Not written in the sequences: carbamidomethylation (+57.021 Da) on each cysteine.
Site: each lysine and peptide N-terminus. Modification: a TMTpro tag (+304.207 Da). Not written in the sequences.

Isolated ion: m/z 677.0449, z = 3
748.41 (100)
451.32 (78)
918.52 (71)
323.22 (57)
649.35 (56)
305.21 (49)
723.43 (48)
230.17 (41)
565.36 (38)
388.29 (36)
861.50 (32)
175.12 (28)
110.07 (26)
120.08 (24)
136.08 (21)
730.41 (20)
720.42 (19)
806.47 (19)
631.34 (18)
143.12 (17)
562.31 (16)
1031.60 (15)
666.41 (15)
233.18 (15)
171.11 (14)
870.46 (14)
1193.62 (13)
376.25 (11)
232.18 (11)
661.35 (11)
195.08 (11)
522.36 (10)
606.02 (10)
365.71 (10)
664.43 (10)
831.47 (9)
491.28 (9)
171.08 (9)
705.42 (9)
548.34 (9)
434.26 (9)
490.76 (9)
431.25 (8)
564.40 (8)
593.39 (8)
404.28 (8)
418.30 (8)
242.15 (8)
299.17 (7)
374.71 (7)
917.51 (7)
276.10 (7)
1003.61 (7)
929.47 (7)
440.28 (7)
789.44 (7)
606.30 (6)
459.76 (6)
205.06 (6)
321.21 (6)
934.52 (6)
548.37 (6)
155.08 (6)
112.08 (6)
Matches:
#1 AGQ(deam)SVIGLQM(ox)GTNK	moderate
Fragment matches: y1 (451.32) | y2 (565.36) | y3 (666.41) | y4 (723.43) | y5 (870.46) | b1 (376.25) | b3 (562.31) | b4 (649.35) | b5 (748.41) | b6 (861.50) | b7 (918.52) | b8 (1031.60) | y2-NH3 (548.34) | y4-H2O (705.42) | y5-CH4SO (806.47) | y6-CH4SO (934.52) | y6-H2O²⁺ (490.76) | b4-H2O (631.34) | b5-H2O (730.41) | a5 (720.42) | a8 (1003.61) | internal IG-CO (143.12) | internal IG (171.11) | internal M(ox)G (205.06) | internal LQ (242.15) | internal QM(ox) (276.10) | internal GLQ (299.17) | tag ion (305.21)

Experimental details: The sample was prepared from Homo sapiens. Digestion protease: trypsin. The mass spectrometer used was Orbitrap Exploris 480, with HCD as the fragmentation method.